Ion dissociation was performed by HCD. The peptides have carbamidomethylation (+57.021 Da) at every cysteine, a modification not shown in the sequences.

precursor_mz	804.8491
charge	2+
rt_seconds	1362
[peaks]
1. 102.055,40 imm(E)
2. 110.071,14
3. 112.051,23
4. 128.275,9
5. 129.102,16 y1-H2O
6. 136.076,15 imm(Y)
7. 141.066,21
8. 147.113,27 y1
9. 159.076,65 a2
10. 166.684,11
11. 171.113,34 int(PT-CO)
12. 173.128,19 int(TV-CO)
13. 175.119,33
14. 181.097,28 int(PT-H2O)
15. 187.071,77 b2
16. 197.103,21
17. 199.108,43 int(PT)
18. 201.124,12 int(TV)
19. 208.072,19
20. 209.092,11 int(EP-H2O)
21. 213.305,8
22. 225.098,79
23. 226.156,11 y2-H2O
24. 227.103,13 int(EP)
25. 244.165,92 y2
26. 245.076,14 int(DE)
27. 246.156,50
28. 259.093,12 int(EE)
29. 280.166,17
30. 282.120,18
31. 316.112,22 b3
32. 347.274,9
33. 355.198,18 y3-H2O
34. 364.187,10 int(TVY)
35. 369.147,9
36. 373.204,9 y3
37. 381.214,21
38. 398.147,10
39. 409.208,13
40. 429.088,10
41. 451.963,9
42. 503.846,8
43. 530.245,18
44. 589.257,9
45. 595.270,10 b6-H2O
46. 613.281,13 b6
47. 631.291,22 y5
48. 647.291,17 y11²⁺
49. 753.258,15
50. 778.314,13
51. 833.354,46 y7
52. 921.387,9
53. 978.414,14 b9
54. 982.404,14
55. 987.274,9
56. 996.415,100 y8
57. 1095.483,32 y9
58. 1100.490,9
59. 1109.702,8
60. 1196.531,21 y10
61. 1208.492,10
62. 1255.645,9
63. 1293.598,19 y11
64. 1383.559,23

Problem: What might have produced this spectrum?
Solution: GEEPTVYSDEEEPK (confidence 99%)

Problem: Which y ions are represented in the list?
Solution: y1, y2, y3, y5, y7, y8, y9, y10 and y11.

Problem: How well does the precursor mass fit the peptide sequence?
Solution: The deviation from the calculated m/z of 804.8492 is -0.1 ppm.

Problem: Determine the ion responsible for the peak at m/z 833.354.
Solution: m/z 833.354 corresponds to y7, i.e. the last 7 residues (SDEEEPK), charge 1+.